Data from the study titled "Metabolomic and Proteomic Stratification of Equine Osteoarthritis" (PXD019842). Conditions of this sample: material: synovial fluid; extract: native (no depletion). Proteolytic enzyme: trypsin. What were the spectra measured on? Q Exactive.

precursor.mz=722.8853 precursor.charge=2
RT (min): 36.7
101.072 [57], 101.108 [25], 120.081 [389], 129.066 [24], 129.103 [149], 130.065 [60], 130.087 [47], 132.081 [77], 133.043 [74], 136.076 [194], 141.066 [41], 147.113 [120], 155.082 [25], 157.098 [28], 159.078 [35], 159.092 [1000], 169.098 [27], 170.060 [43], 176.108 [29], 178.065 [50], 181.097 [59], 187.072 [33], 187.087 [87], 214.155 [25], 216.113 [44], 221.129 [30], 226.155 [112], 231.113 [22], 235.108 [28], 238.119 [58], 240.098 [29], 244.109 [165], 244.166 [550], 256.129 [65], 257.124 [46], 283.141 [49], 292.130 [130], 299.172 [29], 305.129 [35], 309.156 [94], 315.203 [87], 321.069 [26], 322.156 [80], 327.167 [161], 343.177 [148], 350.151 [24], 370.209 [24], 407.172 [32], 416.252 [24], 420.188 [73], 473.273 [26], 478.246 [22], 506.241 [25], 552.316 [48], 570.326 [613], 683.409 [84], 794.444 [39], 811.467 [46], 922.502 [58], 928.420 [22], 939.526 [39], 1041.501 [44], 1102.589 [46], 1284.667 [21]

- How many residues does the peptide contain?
  The peptide is 13 residues long.

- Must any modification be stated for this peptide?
  No.

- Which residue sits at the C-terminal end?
  Lysine, i.e. K.

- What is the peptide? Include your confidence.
    VGWYQQIPGTAPK | confident, 99%

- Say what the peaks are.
  101.072 [immonium Q]; 101.108 [immonium K]; 129.103 [a2]; 130.087 [y1-NH3]; 136.076 [immonium Y]; 141.066 [int. GT-H2O]; 147.113 [y1]; 155.082 [int. PG]; 157.098 [b2]; 159.078 [int. GT]; 159.092 [immonium W]; 169.098 [int. AP]; 216.113 [int. GW-CO]; 226.155 [y2-H2O]; 238.119 [int. PGT-H2O]; 244.109 [int. GW]; 244.166 [y2]; 256.129 [int. PGT]; 257.124 [int. QQ]; 292.130 [int. YQ]; 315.203 [y3]; 322.156 [int. WY-CO]; 327.167 [int. PGTA]; 343.177 [b3]; 350.151 [int. WY]; 370.209 [int. QQI]; 407.172 [int. GWY]; 416.252 [y4]; 420.188 [int. YQQ]; 473.273 [y5]; 478.246 [a4]; 506.241 [b4]; 552.316 [y6-H2O]; 570.326 [y6]; 683.409 [y7]; 794.444 [y8-NH3]; 811.467 [y8]; 922.502 [y9-NH3]; 939.526 [y9]; 1102.589 [y10]

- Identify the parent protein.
  Ig-like domain-containing protein (A0A5F5PSN9), residues 54 to 66 (other genes whose proteins hold it: 4).

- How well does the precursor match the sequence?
  Using the theoretical m/z of 722.8828, one obtains an error of +3.5 ppm.

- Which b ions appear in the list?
  b2, b3 and b4.

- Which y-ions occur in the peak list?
  y1, y2, y3, y4, y5, y6, y7, y8, y9 and y10.